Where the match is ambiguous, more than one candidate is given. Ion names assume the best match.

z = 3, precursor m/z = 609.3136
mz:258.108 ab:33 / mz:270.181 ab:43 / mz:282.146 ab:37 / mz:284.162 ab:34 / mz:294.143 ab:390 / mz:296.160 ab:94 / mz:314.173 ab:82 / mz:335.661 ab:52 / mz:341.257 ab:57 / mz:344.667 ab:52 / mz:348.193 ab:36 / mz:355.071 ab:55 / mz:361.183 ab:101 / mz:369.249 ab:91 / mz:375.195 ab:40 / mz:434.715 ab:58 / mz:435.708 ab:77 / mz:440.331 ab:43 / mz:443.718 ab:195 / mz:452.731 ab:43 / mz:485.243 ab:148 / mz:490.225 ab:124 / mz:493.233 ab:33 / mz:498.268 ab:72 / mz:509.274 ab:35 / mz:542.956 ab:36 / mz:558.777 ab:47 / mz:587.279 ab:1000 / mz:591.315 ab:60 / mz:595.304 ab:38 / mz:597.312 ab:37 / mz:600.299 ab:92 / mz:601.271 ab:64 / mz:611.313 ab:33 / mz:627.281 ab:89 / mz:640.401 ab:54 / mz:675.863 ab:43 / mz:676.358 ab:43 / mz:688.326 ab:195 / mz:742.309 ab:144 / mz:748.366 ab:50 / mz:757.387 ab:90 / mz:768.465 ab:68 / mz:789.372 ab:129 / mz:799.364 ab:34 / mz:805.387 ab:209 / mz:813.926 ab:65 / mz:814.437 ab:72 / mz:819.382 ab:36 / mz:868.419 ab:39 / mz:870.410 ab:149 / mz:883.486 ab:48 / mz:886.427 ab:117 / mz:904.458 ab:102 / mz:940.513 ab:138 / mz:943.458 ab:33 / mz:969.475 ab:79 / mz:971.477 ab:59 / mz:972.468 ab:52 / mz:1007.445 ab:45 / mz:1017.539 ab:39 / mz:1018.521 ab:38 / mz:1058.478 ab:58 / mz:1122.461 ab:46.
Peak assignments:
- 258.108: int. AEG
- 294.143: y5++
- 335.661: y6-H2O++
- 341.257: b3
- 344.667: y6++
- 361.183: y3
- 434.715: y8-H2O++
- 443.718: y8++
- 490.225: y4
- 587.279: y5
- 640.401: b6
- 688.326: y6
- 768.465: b8
- 789.372: y7
- 868.419: y8-H2O
- 883.486: b9
- 886.427: y8
- 940.513: b10
- 943.458: y9
- 1058.478: y10
Likeliest peptide: VKLVAEGAN(deam)GPTTPEADR [secure]
Chemical formula: C77H128N22O29; Mass error: -1.5 ppm; Explained intensity: 51%; Bond coverage: 10 of 17; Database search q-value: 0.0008; Precursor neutral mass: 1824.919 Da; Order not fixed by the main ion series: V1-L3, V4-E6, G7-A8, A16-R18

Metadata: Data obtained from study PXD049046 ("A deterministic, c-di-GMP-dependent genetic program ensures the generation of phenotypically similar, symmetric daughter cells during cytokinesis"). The specimen is from Myxococcus xanthus. Experimental condition: material: cells; treatment: biotin 100 µM and cephalexin 35 µg/ml; time: 4 h; medium: 1% CTT liquid medium; extract: streptavidin enrichment of biotinylated proteins, on-bead tryptic digest. The proteins had been digested by trypsin. Acquired on Orbitrap Exploris 480 with HCD.